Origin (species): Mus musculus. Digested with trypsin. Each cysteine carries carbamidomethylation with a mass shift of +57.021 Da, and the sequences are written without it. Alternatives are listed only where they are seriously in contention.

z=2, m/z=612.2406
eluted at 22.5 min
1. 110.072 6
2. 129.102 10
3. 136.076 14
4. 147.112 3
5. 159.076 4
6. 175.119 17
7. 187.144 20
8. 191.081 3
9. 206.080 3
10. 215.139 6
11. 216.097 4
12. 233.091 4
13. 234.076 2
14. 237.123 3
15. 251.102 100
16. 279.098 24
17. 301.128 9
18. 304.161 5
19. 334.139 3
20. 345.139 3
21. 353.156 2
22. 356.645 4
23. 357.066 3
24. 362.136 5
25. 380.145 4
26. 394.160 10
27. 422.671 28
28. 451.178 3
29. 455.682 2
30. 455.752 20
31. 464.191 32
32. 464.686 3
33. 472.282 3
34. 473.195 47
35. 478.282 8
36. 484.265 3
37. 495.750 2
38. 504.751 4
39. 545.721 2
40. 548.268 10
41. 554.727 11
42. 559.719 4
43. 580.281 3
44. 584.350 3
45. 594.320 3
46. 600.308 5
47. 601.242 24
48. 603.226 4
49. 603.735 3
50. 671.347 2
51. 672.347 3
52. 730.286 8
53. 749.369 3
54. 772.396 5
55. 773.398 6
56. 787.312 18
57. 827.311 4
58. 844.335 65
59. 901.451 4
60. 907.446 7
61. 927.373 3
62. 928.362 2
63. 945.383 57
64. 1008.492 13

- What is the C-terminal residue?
  Arginine, i.e. R.

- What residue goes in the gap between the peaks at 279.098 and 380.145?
  The separation is 101.047, consistent with threonine (T) at residue mass 101.048.

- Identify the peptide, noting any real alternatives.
  * DYTGGEHCER	near certain, 99%

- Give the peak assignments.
  - 251.10: a2+
- 844.34: y7+
- 945.38: y8+
- 473.20: y8++
- 464.19: y3+
- 422.67: y7++
- 279.10: b2+
- 787.31: y6+
- 175.12: y1+
- 136.08: imm Y
- 554.73: y9++
- 394.16: y6++
- 730.29: y5+
- 110.07: imm H
- 304.16: y2+
- 362.14: b3-H2O+
- 159.08: int(TG)
- 380.15: b3+
- 216.10: int(TGG)
- 827.31: y7-NH3+
- 356.65: y5-H2O++
- 927.37: y8-H2O+
- 345.14: int(TGGE)
- 464.69: y8-NH3++
- 545.72: y9-H2O++
- 928.36: y8-NH3+